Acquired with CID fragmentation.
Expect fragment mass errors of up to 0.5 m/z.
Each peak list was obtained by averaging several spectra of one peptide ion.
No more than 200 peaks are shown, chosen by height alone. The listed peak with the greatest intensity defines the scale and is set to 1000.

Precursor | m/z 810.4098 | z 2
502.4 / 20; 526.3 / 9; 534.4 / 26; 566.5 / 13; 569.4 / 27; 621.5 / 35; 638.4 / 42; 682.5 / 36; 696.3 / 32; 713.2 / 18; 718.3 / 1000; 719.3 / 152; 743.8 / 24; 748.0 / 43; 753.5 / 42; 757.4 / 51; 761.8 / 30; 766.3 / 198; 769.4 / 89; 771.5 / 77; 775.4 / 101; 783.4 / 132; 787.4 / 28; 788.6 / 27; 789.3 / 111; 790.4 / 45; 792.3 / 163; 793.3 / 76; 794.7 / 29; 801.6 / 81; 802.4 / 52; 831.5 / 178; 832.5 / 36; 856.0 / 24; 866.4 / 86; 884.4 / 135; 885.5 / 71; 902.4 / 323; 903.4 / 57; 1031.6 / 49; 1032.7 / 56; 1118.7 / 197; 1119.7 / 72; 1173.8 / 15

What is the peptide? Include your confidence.
LDSSVSEALPSSQTAK
How sure: 99%

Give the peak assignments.
b5 at 502.4; y5 at 534.4; y14^2 at 696.3; y7 or b7 at 718.3; b8 at 789.3; b8+i at 790.4; parent-18^2 at 801.6; y8 at 831.5; y8+i at 832.5; b9-18 or y9-18 at 884.4; y9 or b9 at 902.4; y10 at 1031.6; y11 at 1118.7; y11+i at 1119.7